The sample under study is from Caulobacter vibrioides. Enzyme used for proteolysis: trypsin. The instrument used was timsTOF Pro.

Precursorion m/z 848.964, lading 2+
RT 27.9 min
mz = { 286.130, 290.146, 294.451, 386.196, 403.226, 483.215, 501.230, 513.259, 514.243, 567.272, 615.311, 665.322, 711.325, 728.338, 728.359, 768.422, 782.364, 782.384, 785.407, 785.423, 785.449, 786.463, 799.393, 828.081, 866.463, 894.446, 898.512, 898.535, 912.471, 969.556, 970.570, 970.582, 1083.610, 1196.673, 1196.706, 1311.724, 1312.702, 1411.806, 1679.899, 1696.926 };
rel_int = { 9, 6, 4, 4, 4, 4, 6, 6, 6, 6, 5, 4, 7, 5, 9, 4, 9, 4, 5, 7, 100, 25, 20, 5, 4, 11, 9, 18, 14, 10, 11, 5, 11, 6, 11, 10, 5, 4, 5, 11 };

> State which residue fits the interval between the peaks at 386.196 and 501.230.
The interval measures 115.034 and matches aspartate (D), residue mass 115.027.

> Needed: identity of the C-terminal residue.
It is arginine (R).

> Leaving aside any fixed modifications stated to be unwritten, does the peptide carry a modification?
None.

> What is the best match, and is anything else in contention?
1. GSAAVDLNAIPTIALDR, 0.99

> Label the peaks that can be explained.
290.15 y2 | 386.20 b5 | 403.23 y3 | 483.22 b6-18 | 501.23 b6 | 711.33 b8-17 | 728.36 b8 | 768.42 y7-17 | 782.36 b9-17 | 785.45 y7 | 799.39 b9 | 898.54 y8 | 912.47 b10 | 969.56 y9 | 1083.61 y10 | 1196.71 y11 | 1311.72 y12 | 1696.93 prec